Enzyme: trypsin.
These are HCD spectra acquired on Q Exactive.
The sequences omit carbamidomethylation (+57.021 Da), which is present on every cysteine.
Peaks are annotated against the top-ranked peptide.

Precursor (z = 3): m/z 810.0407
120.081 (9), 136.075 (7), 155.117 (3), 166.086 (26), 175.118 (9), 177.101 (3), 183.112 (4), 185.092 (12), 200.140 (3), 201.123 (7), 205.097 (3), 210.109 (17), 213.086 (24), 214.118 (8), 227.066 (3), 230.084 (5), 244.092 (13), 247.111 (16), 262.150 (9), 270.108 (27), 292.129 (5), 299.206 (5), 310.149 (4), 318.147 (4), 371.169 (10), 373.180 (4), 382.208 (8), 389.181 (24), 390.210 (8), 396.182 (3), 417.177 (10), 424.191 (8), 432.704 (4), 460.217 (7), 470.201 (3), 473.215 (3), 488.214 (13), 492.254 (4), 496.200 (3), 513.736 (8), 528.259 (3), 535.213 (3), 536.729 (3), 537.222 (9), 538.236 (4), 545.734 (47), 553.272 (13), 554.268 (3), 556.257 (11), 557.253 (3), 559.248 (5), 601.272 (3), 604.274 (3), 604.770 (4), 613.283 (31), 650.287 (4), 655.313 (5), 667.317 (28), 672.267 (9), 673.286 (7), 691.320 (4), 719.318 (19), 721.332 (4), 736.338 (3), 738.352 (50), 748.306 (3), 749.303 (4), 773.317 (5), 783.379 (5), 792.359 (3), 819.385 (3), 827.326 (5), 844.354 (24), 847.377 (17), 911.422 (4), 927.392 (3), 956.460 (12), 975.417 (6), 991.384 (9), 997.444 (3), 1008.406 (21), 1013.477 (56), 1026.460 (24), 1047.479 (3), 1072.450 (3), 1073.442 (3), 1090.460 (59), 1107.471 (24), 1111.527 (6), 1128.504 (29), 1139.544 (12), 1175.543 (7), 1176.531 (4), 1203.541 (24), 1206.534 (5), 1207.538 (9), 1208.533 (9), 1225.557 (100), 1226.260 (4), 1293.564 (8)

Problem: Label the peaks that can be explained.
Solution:
- y11, 1225.56
- b9, 1090.46
- y9, 1013.48
- y6, 738.35
- b9^2, 545.73
- y11^2, 613.28
- y10, 1128.50
- y5, 667.32
- PDG internal, 270.11
- PD internal, 213.09
- b9-64, 1026.46
- b10, 1203.54
- b6, 719.32
- b7, 847.38
- b2, 247.11
- b8^2, 488.21
- y4, 553.27
- QD internal, 244.09
- y8, 956.46
- PD-28 internal, 185.09
- b10-64, 1139.54
- b5, 556.26
- PDGF internal, 417.18
- y1, 175.12
- y2, 262.15
- y11-17, 1208.53
- b9-17^2, 537.22
- y11-18, 1207.54
- Imm-F, 120.08
- y3, 390.21
- b7^2, 424.19
- Imm-Y, 136.08
- a10, 1175.54
- PDGFAA internal, 559.25
- b7-64, 783.38
- YQ internal, 292.13
- b5-18, 538.24
- b3, 318.15
- y6-17, 721.33
- y3-17, 373.18
- a6, 691.32
- b5-64, 492.25
- y11-17^2, 604.77
- b2-64, 183.11
- y5-17, 650.29
- ATH internal, 310.15
- a5, 528.26
- ATHY internal, 473.22
- b9-17, 1073.44
- y11-18^2, 604.27
- YQQD internal, 535.21
- y7-17, 792.36
- y18-17^2, 1047.48
- b9-18^2, 536.73
- GF-28 internal, 177.10
- GF internal, 205.10
- b9-18, 1072.45
- a7, 819.39

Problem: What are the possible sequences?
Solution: VM[+15.9949]ATHYQQDIPDGFAANYQSR
ID confidence: 99%

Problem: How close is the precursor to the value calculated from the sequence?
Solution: The error is +3.7 ppm relative to the theoretical m/z of 810.0377.

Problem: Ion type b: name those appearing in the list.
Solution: b2, b3, b5, b6, b7, b8, b9 and b10.

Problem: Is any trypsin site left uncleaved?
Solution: No site was missed.